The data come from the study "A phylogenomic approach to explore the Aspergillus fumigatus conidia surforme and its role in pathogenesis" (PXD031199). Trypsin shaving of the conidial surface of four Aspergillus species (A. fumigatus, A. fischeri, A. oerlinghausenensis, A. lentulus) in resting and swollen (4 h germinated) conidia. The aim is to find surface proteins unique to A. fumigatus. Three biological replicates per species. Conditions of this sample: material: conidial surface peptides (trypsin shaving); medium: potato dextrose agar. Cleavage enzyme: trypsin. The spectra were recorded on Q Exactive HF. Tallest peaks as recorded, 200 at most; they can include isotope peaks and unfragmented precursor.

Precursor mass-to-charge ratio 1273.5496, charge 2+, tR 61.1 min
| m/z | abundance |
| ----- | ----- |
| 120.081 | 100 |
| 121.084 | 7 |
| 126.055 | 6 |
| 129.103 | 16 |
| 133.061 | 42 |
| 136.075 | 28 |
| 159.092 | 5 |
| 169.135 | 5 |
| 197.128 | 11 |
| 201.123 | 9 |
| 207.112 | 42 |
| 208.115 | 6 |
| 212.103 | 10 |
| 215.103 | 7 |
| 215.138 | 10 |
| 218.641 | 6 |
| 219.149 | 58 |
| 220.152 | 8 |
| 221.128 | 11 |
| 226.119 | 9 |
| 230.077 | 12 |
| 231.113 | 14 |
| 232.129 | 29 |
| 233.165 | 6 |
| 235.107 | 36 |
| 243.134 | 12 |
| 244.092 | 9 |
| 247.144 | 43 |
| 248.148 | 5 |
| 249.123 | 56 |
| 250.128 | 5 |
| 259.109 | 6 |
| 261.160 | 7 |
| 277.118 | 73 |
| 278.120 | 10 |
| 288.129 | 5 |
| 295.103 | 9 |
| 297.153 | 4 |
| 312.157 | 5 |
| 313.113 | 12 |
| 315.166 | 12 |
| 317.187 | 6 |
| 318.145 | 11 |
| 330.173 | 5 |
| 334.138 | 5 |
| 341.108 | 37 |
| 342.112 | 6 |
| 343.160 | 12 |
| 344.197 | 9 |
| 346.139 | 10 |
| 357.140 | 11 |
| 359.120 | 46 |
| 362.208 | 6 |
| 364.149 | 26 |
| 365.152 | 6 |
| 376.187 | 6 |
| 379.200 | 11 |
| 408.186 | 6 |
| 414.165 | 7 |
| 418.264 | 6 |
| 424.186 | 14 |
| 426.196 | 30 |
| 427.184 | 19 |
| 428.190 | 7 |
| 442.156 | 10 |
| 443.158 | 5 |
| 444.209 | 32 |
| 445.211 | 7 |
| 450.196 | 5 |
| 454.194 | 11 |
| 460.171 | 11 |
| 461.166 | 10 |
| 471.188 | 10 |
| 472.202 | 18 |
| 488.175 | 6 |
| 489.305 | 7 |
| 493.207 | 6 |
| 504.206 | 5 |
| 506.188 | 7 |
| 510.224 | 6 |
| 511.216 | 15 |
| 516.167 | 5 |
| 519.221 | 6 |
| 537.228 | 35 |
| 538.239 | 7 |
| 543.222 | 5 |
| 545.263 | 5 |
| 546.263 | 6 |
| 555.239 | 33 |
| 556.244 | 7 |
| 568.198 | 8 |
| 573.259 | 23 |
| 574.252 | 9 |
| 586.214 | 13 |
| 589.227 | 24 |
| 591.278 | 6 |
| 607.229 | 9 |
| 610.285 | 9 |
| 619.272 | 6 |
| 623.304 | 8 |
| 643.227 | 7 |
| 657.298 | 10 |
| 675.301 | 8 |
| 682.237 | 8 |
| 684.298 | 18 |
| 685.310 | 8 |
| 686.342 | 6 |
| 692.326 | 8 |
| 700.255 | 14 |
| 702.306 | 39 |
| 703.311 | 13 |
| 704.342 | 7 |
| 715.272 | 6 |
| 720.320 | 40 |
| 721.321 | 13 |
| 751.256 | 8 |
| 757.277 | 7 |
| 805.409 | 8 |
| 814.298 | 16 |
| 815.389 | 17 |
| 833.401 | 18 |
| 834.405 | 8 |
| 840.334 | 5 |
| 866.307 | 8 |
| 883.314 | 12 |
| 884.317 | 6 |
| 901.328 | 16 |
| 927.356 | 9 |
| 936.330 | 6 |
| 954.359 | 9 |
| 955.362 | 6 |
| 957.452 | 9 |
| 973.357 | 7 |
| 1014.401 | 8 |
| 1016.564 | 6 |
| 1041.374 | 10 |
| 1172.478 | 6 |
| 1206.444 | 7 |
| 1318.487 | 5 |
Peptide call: EGGDITFIGGPSGDDGGNSASFEFVN
Match probability: 0.90
Lower-ranked matches: none close
Modified residues: none
Chemical formula: C109H156N28O43
Theoretical neutral mass: 2545.0881 Da
Bond coverage: 9 of 25
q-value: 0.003
Observed mass: 2545.085 Da
Termini: one end was not made by the enzyme
Residues whose order the peaks leave open: E1-G3, G9-E23
Fragment annotation:
120.081	imm F
359.120	b4
133.061	y1
720.320	b7
702.306	b7-H2O
341.108	b4-H2O
555.239	b6-H2O
444.209	a5
232.129	y2
364.149	int SFE
573.259	b6
472.202	b5
833.401	b8
815.389	b8-H2O
511.216	int SFEF
424.186	int FEF
721.321	b7 isotope
703.311	b7-H2O isotope
343.160	int GGDI
230.077	int GGD
454.194	b5-H2O
379.200	y3
357.140	int PSGD
346.139	int SFE-H2O
212.103	int GGP
344.197	int ITF-H2O
244.092	b3
805.409	a8
692.326	a7
834.405	b8 isotope
445.211	a5 isotope
121.084	imm F isotope
215.103	y2-NH3
556.244	b6-H2O isotope
362.208	int ITF
342.112	b4-H2O isotope
376.187	int EFV
365.152	int SFE isotope